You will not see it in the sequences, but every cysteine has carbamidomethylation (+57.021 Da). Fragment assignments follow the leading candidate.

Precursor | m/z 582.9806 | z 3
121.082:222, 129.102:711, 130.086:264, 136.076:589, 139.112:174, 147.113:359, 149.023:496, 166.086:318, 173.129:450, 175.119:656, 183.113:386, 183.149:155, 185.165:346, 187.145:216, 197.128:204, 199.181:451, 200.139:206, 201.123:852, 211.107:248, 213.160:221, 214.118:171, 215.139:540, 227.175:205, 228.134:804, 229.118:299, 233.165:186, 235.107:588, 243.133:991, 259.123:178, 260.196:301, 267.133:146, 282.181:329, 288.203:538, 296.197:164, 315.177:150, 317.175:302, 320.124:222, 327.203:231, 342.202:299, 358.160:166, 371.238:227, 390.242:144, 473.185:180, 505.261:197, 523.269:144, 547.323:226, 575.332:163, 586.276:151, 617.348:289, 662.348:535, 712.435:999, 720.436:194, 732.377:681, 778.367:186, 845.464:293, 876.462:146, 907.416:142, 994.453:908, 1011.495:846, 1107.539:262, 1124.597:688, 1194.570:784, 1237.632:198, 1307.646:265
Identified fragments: 147.11 (y1 +K) | 390.24 (y3 +KD) | 505.26 (y4 +D) | 778.37 (y6 +CL) | 907.42 (y7 +E) | 994.45 (y8 +S) | 1107.54 (y9 +L) | 1194.57 (y10 +S) | 1307.65 (y11 +L) | 228.13 (b2 +LN) | 327.20 (b3 +V) | 129.10 (y1-H2O) | 130.09 (y1-NH3) | 211.11 (b2-NH3) | 200.14 (a2)
Call: LNVLLSLSECLDKDK
Confidence in the match: 99%
Alternatives: n/a
Calculated monoisotopic mass: 1745.9233 Da; Mass error: -1.9 ppm; Matched intensity: 25%; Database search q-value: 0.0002

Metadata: This sample is of Schistosoma mansoni origin. Sample details: material: male posterior third (back end); time: adult, 45 days after mouse infection; sex: male. The peptides come from proteins digested with trypsin.